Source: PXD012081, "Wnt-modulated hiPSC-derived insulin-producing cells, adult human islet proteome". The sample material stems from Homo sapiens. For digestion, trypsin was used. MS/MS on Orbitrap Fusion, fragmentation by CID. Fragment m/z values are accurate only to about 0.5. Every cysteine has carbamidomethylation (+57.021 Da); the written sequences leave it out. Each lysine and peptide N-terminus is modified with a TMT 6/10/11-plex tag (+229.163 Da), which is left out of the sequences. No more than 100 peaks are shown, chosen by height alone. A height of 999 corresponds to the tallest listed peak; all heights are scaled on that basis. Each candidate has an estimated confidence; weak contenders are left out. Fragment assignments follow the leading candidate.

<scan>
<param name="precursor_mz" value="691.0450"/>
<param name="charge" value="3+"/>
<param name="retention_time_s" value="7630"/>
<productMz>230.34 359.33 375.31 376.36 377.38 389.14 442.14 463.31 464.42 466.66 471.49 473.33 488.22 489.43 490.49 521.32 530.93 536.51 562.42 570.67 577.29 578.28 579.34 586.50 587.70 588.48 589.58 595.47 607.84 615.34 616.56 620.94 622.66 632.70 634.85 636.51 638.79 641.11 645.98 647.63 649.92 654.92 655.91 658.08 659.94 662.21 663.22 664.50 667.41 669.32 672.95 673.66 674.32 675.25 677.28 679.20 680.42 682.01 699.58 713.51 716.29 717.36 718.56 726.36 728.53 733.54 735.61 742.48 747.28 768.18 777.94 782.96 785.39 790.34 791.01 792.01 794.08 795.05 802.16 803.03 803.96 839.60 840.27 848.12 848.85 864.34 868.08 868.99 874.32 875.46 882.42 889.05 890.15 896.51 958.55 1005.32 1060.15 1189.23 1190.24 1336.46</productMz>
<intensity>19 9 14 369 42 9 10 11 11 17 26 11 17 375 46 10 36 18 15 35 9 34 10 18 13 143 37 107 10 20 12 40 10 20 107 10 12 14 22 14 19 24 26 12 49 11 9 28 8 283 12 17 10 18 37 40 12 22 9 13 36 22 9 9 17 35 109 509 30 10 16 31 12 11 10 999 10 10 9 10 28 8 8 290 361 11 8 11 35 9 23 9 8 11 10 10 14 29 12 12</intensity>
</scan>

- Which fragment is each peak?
  b(12)^2 792.01, b(11)^2 742.48, y(2) 489.43, y(1) 376.36, b(13)^2 848.85, y(3) 588.48, y(4) 735.61, y(9)^2 634.85, b(9)^2 595.47, b(10)-18^2 659.94, y(2) 13C 490.49, y(1) 13C 377.38, y(3) 13C 589.58, b(8)^2 530.93, b(4) 716.29, b(11)-18^2 733.54, b(6) 874.32, b(12)-18^2 782.96, y(2)-18 471.49, y(5) 882.42, b(4) 13C 717.36, b(3) 615.34, b(6) 13C 875.46

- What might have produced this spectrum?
  QQETSAGEEFFVLK
Match probability: 99%